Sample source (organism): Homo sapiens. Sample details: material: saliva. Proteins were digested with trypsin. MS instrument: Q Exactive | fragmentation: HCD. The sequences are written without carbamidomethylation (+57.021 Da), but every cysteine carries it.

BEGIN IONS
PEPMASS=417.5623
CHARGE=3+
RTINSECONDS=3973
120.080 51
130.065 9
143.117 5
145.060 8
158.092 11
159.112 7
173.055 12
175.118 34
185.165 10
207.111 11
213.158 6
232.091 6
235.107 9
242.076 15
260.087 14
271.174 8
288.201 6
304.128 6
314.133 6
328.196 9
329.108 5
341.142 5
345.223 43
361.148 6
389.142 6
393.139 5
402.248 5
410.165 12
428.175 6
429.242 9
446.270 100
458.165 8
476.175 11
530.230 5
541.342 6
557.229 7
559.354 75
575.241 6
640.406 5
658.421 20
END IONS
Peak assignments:
175.118,y1 +R
288.201,y2 +L
345.223,y3 +G
446.270,y4 +T
559.354,y5 +I
658.421,y6 +V
173.055,b2 +DG
260.087,b3 +S
158.092,y1-NH3
271.174,y2-NH3
328.196,y3-NH3
429.242,y4-NH3
541.342,y5-H2O
640.406,y6-H2O
242.076,b3-H2O
389.142,b4-H2O
476.175,b5-H2O
575.241,b6-H2O
145.060,a2
232.091,a3
185.165,int. VI-CO
207.111,int. SF-CO
213.158,int. VI
235.107,int. SF
120.080,immonium F
Rank 1: DGSFSVVITGLR
Confidence: confident
Monoisotopic mass: 1249.6667 Da
Explained intensity: 83%
Cleavages seen: 8 of 11
Organism: Homo sapiens
Order not shown by the fragments: D1-G2, F4-V6